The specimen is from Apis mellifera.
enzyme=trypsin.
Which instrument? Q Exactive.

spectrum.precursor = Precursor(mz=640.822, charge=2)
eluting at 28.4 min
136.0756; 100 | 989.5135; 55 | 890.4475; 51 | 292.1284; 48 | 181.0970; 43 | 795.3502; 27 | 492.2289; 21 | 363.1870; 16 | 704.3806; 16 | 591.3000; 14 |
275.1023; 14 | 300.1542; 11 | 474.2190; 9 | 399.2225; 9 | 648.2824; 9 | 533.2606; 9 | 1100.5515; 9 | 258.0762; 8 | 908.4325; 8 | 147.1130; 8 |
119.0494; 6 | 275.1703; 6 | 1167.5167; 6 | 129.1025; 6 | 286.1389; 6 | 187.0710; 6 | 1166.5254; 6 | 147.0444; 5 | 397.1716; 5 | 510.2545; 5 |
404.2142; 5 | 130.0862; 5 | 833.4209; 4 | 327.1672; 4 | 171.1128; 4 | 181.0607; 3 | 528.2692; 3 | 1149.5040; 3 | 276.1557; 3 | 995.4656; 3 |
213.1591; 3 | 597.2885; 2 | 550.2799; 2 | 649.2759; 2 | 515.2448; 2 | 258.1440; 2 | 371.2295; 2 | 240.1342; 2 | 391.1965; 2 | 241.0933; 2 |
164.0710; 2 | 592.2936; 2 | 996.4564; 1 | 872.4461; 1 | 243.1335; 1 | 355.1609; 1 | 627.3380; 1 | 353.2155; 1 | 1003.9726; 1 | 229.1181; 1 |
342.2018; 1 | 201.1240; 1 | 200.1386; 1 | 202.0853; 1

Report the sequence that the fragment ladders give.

Precursor m/z 640.822 at 2+ works out to 1279.629 Da neutral mass.

y series from the C-terminal end, starting value H2O + H+ (19.018):
y1 147.1130: +128.0952 = K
y2 276.1557: +129.0427 = E
y3 363.1870: +87.0313 = S
y4 492.2289: +129.0419 = E
y5 591.3000: +99.0711 = V
y6 704.3806: +113.0806 = L/I
y7 833.4209: +129.0403 = E
y8 890.4475: +57.0266 = G
y9 989.5135: +99.0660 = V
Last y ion to whole peptide (MH+): 291.12 = a gap, perhaps Q + Y

The b ladder begins at 1.007 (a proton) and is read from the N-terminus:
b2 292.1284: +291.1211 = a gap, perhaps Q + Y
b3 391.1965: +99.0681 = V

From these steps alone: [291.1211]VGELVESEK. I and L are not distinguished.

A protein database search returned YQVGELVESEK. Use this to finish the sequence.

291.1211 = YQ (calculated 291.122)
Whole peptide: calculated 1279.630 Da, measured 1279.629.

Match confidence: 0.99
Peak assignments: 147.1130 -> y1; 276.1557 -> y2; 363.1870 -> y3; 492.2289 -> y4; 591.3000 -> y5; 704.3806 -> y6; 833.4209 -> y7; 890.4475 -> y8; 989.5135 -> y9; 292.1284 -> b2; 391.1965 -> b3; 129.1025 -> y1-H2O; 130.0862 -> y1-NH3; 258.1440 -> y2-H2O; 474.2190 -> y4-H2O; 1100.5515 -> y10-NH3; 550.2799 -> y10-H2O++; 275.1023 -> b2-NH3; 187.0710 -> int(GE); 201.1240 -> int(VE-CO); 213.1591 -> int(LV); 229.1181 -> int(VE); 243.1335 -> int(EL); 286.1389 -> int(VGE); 300.1542 -> int(GEL); 342.2018 -> int(ELV); 399.2225 -> int(VGEL); 136.0756 -> Y immonium